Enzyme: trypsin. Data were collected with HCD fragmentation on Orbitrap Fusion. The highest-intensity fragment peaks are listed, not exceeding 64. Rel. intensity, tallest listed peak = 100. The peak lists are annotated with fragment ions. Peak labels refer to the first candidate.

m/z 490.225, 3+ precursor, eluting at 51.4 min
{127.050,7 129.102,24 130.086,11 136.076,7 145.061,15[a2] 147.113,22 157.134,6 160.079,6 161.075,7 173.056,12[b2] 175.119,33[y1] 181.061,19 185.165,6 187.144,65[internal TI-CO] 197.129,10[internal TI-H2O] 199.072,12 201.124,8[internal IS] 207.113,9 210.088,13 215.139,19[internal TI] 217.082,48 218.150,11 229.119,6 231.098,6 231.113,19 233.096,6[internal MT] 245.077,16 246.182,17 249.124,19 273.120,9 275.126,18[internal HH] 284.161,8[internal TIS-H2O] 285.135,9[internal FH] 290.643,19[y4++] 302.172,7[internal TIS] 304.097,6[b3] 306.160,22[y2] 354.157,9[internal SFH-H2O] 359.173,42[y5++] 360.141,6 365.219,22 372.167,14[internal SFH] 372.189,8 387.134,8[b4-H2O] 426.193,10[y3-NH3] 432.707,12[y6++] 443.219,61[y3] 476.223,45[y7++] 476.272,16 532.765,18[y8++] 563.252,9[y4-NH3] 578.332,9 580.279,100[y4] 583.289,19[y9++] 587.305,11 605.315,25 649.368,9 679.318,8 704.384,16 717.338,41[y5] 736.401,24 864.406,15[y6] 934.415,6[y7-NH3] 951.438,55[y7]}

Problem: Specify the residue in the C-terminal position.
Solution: R, that is, arginine.

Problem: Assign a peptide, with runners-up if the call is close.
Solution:
* DGMTISFHHHMR, probability 0.99
Looks chimeric with: DESANVFAK/2 at m/z 490.74, with 147.11 is y1, 218.15 is y2, 245.08 is b2, 365.22 is y3, 578.33 is y5, 649.37 is y6, 736.40 is y7